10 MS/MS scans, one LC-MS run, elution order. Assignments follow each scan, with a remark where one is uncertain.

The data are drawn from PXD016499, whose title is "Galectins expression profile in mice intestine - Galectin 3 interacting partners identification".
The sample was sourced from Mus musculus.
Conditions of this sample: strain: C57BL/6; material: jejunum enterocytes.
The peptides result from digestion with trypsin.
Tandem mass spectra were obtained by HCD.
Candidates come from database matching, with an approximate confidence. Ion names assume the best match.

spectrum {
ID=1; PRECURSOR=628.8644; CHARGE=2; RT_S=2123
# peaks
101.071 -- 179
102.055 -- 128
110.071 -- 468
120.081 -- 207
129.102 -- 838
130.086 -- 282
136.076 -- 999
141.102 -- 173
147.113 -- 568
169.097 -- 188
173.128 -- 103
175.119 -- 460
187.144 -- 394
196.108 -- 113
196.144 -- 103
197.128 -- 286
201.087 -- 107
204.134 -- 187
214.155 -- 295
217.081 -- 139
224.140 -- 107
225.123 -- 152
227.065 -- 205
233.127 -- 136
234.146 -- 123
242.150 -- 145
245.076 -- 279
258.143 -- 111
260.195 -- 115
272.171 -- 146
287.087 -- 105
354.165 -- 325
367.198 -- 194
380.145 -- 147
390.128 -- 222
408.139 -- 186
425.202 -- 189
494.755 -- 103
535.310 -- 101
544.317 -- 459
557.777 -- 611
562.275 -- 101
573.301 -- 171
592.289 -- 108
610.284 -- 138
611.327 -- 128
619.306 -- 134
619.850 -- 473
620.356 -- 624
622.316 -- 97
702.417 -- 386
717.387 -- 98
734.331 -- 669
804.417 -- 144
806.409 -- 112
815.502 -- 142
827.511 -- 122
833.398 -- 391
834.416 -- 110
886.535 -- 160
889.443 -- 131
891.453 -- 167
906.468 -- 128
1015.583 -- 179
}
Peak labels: 147.113 y1 +K; 260.195 y2 +L; 702.417 y6; 815.502 y7 +L; 886.535 y8 +A; 1015.583 y9 +E; 242.150 b2 +QL; 129.102 y1-H2O; 130.086 y1-NH3; 224.140 b2-H2O; 225.123 b2-NH3; 354.165 b3-NH3; 425.202 b4-NH3; 101.071 a1; 214.155 a2; 619.850 parent-H2O^2; 620.356 parent-NH3^2; 102.055 imm(E)
Top hit: QLEALGQEKLK - 99%

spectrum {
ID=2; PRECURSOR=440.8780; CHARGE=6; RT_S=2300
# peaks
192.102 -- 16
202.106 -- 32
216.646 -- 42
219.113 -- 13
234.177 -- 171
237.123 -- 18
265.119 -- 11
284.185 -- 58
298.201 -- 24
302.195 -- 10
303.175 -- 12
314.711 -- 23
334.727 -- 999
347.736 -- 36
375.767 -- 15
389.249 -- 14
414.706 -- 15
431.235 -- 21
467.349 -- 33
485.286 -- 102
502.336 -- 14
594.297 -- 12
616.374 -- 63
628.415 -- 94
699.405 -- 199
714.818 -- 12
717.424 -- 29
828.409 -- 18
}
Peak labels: 303.175 y3 +AGR; 431.235 y4 +Q; 594.297 y5 +Y; 828.409 y7 +PH; 414.706 y7^2; 714.818 y12^2
Top hit: VYMGHGGKPWVSDFNHPHYQAGR - 60% / none of these - 40%
Looks chimeric with: YTNLTLR, 2+, precursor 440.75. Ions: 265.119 b2; 389.249 y3; 502.336 y4; 616.374 y5; 717.424 y6

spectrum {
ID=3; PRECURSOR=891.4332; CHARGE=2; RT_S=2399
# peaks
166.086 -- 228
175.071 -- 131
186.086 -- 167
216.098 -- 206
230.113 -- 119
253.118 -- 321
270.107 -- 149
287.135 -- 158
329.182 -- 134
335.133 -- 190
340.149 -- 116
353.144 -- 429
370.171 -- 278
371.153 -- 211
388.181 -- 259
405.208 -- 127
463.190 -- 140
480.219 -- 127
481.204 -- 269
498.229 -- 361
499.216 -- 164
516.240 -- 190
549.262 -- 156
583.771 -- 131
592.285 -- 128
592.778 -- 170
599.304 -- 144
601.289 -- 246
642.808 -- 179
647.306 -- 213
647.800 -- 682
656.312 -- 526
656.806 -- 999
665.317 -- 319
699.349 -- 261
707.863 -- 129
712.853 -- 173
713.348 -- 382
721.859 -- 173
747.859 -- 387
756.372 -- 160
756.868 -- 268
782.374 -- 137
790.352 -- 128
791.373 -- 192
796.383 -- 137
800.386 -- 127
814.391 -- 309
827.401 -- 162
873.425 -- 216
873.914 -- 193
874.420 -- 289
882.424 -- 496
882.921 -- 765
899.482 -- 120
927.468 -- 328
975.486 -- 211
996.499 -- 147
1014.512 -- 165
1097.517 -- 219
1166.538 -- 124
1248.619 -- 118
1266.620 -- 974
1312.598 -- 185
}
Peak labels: 166.086 y1 +F; 253.118 y2 +S; 340.149 y3 +S; 975.486 y9; 1266.620 y12 +PGH; 827.401 y16^2; 186.086 b2 +QG; 287.135 b3 +T; 388.181 b4 +T; 516.240 b5 +Q; 601.289 b12^2; 665.317 b13^2 +Q; 721.859 b14^2 +I; 1248.619 y12-H2O; 270.107 b3-NH3; 370.171 b4-H2O; 371.153 b4-NH3; 498.229 b5-H2O; 499.216 b5-NH3; 790.352 b8-NH3; 1097.517 b11-NH3; 549.262 b11-NH3^2; 592.285 b12-H2O^2; 592.778 b12-NH3^2; 1312.598 b13-NH3; 656.312 b13-H2O^2; 656.806 b13-NH3^2; 712.853 b14-H2O^2; 713.348 b14-NH3^2; 756.372 b15-H2O^2; 756.868 b15-NH3^2; 882.424 parent-H2O^2; 882.921 parent-NH3^2; 175.071 internal SS; 216.098 internal SQ; 230.113 internal TQ; 329.182 internal LSQ; 599.304 internal PGHHGL
Top hit: QGTTQPGHHGLSQISSF - 99%

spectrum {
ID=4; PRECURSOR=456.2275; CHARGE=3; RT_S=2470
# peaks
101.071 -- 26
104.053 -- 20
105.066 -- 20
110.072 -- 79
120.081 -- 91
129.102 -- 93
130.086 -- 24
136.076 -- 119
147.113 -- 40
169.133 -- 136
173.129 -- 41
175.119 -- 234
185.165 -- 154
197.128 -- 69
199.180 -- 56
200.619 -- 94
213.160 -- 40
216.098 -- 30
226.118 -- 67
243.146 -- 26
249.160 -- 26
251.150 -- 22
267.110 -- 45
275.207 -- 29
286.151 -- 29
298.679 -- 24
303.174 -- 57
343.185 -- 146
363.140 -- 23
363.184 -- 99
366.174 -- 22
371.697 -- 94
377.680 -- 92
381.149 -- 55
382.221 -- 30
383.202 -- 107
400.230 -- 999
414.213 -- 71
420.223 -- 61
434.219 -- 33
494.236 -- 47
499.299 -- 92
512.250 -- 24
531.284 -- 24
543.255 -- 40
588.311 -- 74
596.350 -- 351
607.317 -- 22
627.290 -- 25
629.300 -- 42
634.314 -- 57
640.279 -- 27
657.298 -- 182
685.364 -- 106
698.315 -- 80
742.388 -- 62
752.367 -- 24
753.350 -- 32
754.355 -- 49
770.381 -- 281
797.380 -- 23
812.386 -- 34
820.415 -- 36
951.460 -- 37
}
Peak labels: nothing assigned
Top hit: no reliable match
Part of the spectrum fits: YLHENLPVPQR, 3+, precursor 455.91. Ions: 175.119 y1; 400.230 y3; 414.213 b3; 499.299 y4; 543.255 b4; 596.350 y5; 657.298 b5; 770.381 b6

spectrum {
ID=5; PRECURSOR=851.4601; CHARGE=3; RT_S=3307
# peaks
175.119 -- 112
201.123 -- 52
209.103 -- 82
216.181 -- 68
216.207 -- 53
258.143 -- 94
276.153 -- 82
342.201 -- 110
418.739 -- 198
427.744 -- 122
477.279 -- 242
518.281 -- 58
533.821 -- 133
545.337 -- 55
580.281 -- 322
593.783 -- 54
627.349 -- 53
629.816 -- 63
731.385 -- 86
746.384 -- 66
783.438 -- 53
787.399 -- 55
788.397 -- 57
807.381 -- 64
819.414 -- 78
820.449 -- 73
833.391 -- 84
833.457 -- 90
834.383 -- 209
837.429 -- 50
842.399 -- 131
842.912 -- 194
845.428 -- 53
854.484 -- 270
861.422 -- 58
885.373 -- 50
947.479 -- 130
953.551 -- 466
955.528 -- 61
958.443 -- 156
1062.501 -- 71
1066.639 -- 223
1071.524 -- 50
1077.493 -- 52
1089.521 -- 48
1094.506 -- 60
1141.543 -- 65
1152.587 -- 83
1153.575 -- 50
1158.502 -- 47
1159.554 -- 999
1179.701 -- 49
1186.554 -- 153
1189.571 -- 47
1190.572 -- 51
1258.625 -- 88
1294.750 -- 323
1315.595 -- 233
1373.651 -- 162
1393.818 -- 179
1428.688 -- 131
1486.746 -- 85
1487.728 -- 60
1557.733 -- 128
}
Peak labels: 545.337 y5; 947.479 y9; 1062.501 y10 +D; 1159.554 y11 +P; 580.281 y11^2; 1258.625 y12 +V; 629.816 y12^2; 1373.651 y13 +D; 1486.746 y14 +L; 783.438 b8; 854.484 b9 +A; 427.744 b9^2; 953.551 b10 +V; 477.279 b10^2; 1066.639 b11 +L; 533.821 b11^2; 1294.750 b13 +LD; 1393.818 b14 +V; 1141.543 y11-H2O; 418.739 b9-H2O^2; 342.201 internal LLD
Top hit: RLVGQGATAVLLDVPDSEGEAQAKK - 90%

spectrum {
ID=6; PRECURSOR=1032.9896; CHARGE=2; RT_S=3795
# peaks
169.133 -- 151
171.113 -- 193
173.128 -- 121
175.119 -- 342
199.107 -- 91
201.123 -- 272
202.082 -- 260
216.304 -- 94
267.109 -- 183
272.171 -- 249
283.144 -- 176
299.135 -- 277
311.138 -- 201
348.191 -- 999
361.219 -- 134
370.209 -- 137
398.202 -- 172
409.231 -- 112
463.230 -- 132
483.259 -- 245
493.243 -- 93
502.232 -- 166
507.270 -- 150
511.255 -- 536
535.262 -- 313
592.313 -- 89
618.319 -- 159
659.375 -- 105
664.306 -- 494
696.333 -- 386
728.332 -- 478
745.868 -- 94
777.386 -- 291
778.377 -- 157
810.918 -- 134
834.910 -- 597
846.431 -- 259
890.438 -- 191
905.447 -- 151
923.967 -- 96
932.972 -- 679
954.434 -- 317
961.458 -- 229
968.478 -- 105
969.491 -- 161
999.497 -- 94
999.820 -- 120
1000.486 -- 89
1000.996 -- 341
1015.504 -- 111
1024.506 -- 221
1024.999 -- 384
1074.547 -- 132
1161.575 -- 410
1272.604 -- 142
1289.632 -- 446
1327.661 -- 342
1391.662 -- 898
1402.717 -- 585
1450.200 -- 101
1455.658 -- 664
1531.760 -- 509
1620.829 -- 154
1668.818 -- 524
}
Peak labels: 175.119 y1 +R; 361.219 y3 +VS; 954.434 y8; 1455.658 y12; 728.332 y12^2; 201.123 b2 +SI; 348.191 b3 +F; 511.255 b4 +Y; 890.438 y8-CH4SO; 1391.662 y12-CH4SO; 696.333 y12-CH4SO^2; 493.243 b4-H2O; 592.313 b5-H2O; 173.128 a2; 483.259 a4; 1000.996 parent-CH4SO^2; 502.232 internal PEM[Oxidation]K
Top hit: SIFYVPEM[Oxidation]KPSM[Oxidation]FDVSR - 90%

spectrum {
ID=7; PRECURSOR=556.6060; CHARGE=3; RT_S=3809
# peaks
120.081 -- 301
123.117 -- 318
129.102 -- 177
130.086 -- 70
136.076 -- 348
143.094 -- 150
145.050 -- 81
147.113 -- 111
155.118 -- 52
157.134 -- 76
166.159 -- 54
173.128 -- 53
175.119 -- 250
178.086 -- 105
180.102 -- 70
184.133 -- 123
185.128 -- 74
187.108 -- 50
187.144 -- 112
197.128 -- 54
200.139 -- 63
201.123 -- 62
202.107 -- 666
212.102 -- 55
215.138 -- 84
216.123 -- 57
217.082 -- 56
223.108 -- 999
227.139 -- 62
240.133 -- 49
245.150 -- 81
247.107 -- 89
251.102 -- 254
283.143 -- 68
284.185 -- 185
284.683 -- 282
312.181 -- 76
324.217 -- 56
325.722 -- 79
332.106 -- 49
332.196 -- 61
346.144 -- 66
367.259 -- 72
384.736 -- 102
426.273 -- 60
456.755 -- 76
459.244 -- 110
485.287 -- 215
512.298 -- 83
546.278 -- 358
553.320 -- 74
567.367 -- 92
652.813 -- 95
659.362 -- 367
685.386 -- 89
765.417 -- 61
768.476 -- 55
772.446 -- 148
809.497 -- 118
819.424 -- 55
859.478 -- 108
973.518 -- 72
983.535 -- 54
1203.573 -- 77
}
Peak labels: 175.119 y1 +R; 312.181 y2 +H; 459.244 y3 +F; 546.278 y4 +S; 659.362 y5 +L; 772.446 y6 +L; 859.478 y7 +S; 973.518 y8 +N; 1203.573 y10 +DD; 652.813 y11^2 +T; 251.102 b2 +SY; 223.108 a2; 173.128 internal SL-CO; 187.144 internal IT-CO; 197.128 internal IT-H2O; 201.123 internal SL; 215.138 internal IT; 217.082 internal TD; 332.106 internal TDD; 120.081 imm(F); 136.076 imm(Y)
Top hit: SYITDDNSLLSFHR - 99%

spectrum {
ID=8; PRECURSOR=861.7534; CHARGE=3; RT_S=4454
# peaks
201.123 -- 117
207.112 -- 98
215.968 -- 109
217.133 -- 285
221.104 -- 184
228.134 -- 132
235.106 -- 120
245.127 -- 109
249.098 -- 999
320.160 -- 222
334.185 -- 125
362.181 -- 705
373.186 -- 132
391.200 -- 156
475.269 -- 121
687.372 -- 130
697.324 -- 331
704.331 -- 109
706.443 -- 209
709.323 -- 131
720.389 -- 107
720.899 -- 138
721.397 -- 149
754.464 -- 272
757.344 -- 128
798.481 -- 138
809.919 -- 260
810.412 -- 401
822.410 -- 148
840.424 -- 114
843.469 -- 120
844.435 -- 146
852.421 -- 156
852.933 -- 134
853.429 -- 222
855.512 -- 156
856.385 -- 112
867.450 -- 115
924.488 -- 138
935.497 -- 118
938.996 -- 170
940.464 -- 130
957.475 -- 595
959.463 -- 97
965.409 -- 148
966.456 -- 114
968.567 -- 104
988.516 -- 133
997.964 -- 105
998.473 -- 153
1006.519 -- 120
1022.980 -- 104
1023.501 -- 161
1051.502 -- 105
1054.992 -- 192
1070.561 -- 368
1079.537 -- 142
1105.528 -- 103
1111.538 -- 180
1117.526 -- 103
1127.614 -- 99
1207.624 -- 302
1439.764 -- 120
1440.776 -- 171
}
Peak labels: 697.324 y6; 810.412 y7 +I; 957.475 y8 +F; 1070.561 y9 +L; 1207.624 y10 +H; 809.919 y14^2; 940.464 y16^2 +M[Oxidation]N; 997.964 y17^2 +D; 1054.992 y18^2 +N; 1111.538 y19^2 +L; 249.098 b2 +[Gln->pyro-Glu]-QH; 362.181 b3 +I; 475.269 b4 +L; 704.331 b6 +ND; 965.409 b8 +M[Oxidation]N; 757.344 b13^2; 1022.980 b18^2; 245.127 y2-NH3; 1079.537 y19-CH4SO^2; 221.104 a2; 334.185 a3; 201.123 internal IS; 207.112 internal AY-CO; 228.134 internal LN; 235.106 internal AY; 998.473 y17^2+i
Top hit: [Gln->pyro-Glu]-QHILNDM[Oxidation]NPSNLHLFISAYNSR - 99%

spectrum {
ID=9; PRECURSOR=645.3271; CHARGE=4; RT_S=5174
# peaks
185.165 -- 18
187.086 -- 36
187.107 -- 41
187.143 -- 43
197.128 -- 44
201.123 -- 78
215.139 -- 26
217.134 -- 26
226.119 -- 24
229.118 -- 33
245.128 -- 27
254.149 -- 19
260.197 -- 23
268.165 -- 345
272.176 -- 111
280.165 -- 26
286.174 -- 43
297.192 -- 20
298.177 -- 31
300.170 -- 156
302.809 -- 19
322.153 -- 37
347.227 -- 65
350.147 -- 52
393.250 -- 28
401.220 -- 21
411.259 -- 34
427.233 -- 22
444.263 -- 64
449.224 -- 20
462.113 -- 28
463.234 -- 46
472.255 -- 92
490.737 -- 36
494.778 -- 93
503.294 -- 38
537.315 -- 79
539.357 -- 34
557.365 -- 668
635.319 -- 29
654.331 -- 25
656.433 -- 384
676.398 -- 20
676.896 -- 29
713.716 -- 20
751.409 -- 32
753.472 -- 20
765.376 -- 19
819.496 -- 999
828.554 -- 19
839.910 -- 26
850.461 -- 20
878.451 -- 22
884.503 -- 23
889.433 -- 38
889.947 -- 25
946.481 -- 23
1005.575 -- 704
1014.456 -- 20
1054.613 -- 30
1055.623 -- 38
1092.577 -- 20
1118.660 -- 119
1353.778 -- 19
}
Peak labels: 490.737 y9^2; 654.331 y12^2 +VLD; 839.910 y15^2 +ELE; 889.433 y16^2 +V; 187.107 a2
Top hit: DVQTPFLVELEVLDGHEPDGGRR - 60% / none of these - 40%
Looks chimeric with: ATLWYVPLSLK, 2+, precursor 645.88. Ions: 260.197 y2; 286.174 b3; 347.227 y3; 472.255 b4; 557.365 y5; 635.319 b5; 656.433 y6; 819.496 y7; 1005.575 y8; 1118.660 y9

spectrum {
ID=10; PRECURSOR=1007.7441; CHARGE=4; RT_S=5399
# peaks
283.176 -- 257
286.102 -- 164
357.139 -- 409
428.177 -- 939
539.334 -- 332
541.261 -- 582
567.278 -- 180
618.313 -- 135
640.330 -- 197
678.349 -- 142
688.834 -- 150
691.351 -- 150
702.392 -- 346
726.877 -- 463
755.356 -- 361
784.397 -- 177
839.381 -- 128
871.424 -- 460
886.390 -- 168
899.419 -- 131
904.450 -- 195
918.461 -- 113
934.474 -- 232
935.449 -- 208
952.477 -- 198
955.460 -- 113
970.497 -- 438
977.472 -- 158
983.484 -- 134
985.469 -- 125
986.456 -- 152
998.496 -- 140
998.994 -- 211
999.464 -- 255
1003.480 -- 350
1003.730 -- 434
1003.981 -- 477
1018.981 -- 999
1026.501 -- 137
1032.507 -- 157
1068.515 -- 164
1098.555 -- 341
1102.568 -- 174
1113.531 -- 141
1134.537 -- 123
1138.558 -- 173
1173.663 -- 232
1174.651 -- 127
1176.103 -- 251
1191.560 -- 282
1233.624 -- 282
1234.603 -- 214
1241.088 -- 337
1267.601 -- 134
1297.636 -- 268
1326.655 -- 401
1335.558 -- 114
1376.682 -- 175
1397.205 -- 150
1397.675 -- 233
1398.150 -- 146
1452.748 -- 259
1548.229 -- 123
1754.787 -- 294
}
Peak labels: 784.397 y6; 871.424 y7 +S; 970.497 y8 +V; 1098.555 y9 +Q; 618.313 y10^2 +H; 1102.568 y18^2; 1176.103 y19^2 +F; 1233.624 y20^2 +D; 1326.655 y21^2 +W; 691.351 b6; 934.474 b8 +KD; 1376.682 b12; 688.834 b12^2; 839.381 b14^2 +WD; 977.472 b24^3; 952.477 y8-H2O; 541.261 y9-NH3^2; 1003.480 parent-NH3^4; 1003.730 parent-NH3^4+i; 1003.981 parent-NH3^4+2i
Top hit: NPQTHLKDPDMVWDFWSLRPESLHQVSFLFSDR - 90%